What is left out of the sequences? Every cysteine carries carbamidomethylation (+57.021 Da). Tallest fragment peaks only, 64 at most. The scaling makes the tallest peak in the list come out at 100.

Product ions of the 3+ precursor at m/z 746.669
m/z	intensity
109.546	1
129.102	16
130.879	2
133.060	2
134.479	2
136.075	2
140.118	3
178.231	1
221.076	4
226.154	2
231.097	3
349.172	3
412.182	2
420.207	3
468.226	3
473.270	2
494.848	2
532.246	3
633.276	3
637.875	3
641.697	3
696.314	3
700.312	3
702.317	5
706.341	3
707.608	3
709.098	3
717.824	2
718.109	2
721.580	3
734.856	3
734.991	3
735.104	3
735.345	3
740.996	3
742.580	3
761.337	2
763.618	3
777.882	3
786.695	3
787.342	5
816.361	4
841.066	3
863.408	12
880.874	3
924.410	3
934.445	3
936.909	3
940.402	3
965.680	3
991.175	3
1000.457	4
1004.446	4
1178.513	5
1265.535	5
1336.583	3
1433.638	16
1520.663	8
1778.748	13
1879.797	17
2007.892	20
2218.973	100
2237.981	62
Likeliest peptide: ETKTEESPASDEAGEKEAKSD (high)
Modified residues: none
Elemental formula: C89H144N24O43
Monoisotopic mass: 2236.9819 Da
Bonds covered: 14 of 20
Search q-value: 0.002
Protein: Non-histone chromosomal protein HMG-14 (HMGN1, P05114)
Annotated peaks:
221.076	y2
349.172	y3
420.207	y4
863.408	y8
934.445	y9
532.246	y10²⁺
1178.513	y11
1265.535	y12
633.276	y12²⁺
1336.583	y13
1433.638	y14
1520.663	y15
1778.748	y17
1879.797	y18
940.402	y18²⁺
2007.892	y19
1004.446	y19²⁺
231.097	b2
880.874	y17-H2O²⁺
700.312	b6-H2O
787.342	b7-H2O
1000.457	b19-H2O²⁺
740.996	precursor-NH3³⁺
2237.981	precursor

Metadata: Conditions of this sample: organism: Homo sapiens infected with Mycobacterium bovis BCG; strain: THP-1; material: macrophage-like cells (PMA-differentiated); treatment: infection with BCG-GFP; extract: HLA class I-bound peptides (W6/32 immunoprecipitation); fraction: pooled odd HPLC fractions. Undigested sample; no protease applied. MS used: Orbitrap Fusion Lumos.